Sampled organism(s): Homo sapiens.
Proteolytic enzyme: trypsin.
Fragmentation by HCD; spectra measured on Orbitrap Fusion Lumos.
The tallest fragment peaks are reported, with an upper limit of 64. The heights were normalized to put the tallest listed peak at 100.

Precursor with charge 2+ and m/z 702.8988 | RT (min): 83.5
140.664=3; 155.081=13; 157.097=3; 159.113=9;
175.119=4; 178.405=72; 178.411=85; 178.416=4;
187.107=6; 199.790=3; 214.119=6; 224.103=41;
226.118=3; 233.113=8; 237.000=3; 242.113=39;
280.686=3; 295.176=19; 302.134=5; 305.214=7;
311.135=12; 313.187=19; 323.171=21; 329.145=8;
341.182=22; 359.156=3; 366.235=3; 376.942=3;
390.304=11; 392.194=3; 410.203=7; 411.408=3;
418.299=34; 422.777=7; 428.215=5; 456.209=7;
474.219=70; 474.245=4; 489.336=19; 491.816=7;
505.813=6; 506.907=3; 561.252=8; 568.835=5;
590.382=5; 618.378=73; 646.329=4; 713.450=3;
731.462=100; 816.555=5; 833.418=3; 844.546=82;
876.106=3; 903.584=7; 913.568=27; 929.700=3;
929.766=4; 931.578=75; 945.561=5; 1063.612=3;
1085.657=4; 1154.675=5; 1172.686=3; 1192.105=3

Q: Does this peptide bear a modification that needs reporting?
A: Yes; a TMTpro tag on the N-terminus.

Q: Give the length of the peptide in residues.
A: It contains 11 residues.

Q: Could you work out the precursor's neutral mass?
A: The expression (m/z − 1.00728) × 2 evaluates to 1403.783 Da.

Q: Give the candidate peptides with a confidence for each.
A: [TMTpro]-IAELLSPGSVD, firm, 99%

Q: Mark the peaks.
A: b4 731.462, b5 844.546, b6 931.578, b3 618.378, y5 474.219, int SPG-18 224.103, int SPG 242.113, b1 418.299, b6-18 913.568, int PGSV 341.182, b2 489.336, int PG 155.081, a1 390.304, int SV-28 159.113, int SPGS 329.145, y6 561.252, y2 233.113, a6 903.584, cleaved tag 305.214, y5-18 456.209, int SV 187.107, y3-18 302.134, a3 590.382, a5 816.555, b9-18 1154.675, b8 1085.657, b9 1172.686, b4-18 713.450, y4-18 359.156

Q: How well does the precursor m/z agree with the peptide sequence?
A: The m/z should be 702.8989 in theory, so the error is -0.1 ppm.

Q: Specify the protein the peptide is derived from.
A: Serpin B6 (SERPINB6, P35237), residues 146 to 156.